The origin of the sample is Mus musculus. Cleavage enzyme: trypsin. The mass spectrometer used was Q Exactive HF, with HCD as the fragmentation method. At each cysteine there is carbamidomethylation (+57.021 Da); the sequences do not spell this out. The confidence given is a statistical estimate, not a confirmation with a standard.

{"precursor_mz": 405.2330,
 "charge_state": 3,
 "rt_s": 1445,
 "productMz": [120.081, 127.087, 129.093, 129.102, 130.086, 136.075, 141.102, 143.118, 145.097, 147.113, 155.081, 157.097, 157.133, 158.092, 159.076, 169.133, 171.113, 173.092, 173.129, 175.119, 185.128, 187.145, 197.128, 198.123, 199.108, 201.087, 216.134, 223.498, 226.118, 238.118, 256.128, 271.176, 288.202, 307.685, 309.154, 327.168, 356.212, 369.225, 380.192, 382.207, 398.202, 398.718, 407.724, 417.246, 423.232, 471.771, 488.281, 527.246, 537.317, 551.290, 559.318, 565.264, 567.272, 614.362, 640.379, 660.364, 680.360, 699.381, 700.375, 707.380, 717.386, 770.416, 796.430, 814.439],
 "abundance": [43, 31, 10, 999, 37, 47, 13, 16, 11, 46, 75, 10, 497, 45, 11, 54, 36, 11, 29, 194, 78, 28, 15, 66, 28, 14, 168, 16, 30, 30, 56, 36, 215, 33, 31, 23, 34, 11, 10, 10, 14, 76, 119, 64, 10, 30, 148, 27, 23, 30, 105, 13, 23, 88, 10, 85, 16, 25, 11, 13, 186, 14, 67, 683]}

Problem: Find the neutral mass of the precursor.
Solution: 1212.677 Da, i.e. (m/z − 1.00728) × 3.

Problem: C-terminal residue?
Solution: Arginine, i.e. R.

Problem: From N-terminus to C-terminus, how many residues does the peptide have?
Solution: Its length is 12 residues.

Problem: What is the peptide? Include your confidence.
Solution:
1. ALSKPGTAAELR, high

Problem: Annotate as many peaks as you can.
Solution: [(175.119, "y1"), (288.202, "y2"), (417.246, "y3"), (488.281, "y4"), (559.318, "y5"), (660.364, "y6"), (717.386, "y7"), (814.439, "y8"), (407.724, "y8 2+"), (471.771, "y9 2+"), (185.128, "b2"), (158.092, "y1-NH3"), (271.176, "y2-NH3"), (699.381, "y7-H2O"), (796.430, "y8-H2O"), (398.718, "y8-H2O 2+"), (157.133, "a2"), (127.087, "PG-CO internal"), (145.097, "TA-CO internal"), (155.081, "PG internal"), (159.076, "GT internal"), (173.092, "TA internal"), (198.123, "SK-H2O internal"), (201.087, "AE internal"), (216.134, "SK internal"), (238.118, "PGT-H2O internal"), (256.128, "PGT internal"), (327.168, "PGTA internal"), (398.202, "PGTAA internal"), (527.246, "PGTAAE internal")]

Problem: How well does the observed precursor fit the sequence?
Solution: We calculate m/z 405.2348, so the error is -4.5 ppm.

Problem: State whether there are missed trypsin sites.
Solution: Missed sites: 0.